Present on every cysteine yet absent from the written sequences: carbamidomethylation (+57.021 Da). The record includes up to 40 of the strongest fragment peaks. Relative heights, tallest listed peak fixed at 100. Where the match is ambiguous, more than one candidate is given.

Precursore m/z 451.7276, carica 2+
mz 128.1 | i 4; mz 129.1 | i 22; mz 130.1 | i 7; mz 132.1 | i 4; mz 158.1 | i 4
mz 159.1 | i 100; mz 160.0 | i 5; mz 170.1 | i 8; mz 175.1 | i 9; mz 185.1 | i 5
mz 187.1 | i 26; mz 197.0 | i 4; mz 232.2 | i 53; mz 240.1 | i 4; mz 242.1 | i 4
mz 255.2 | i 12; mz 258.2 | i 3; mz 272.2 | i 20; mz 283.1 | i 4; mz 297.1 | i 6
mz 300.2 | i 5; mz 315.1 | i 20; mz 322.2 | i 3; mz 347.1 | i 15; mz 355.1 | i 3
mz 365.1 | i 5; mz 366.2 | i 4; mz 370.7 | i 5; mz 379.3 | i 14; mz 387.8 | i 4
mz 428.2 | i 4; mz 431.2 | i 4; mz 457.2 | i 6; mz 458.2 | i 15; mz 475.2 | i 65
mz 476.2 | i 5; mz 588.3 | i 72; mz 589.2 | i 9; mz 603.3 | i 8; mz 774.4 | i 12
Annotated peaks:
175.1 y1 +R
232.2 y2 +G
347.1 y3 +D
475.2 y4 +Q
588.3 y5 +L
774.4 y6 +W
387.8 y6^2
129.1 b2 +GA
315.1 b3 +W
428.2 b4 +L
158.1 y1-NH3
457.2 y4-H2O
458.2 y4-NH3
297.1 b3-H2O
159.1 imm(W)
476.2 y4 isotope
589.2 y5 isotope
Candidate peptides:
1. GAWLQDGR | 99%
Modified residues: none; Molecular formula: C39H59N13O12; Monoisotopic mass: 901.4406 Da; Mass error: +0.0 ppm; Share of listed intensity explained: 72%; Backbone bonds with an ion: 6 of 7; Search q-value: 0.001

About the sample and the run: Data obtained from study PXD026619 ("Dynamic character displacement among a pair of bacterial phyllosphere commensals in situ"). The study's record names Rhizobium sp. Leaf68 and Sphingomonas sp. Leaf257. The digesting enzyme was trypsin. Spectra were recorded on Orbitrap Fusion using HCD fragmentation. Fragment masses are of low resolution, good to about 0.5 m/z.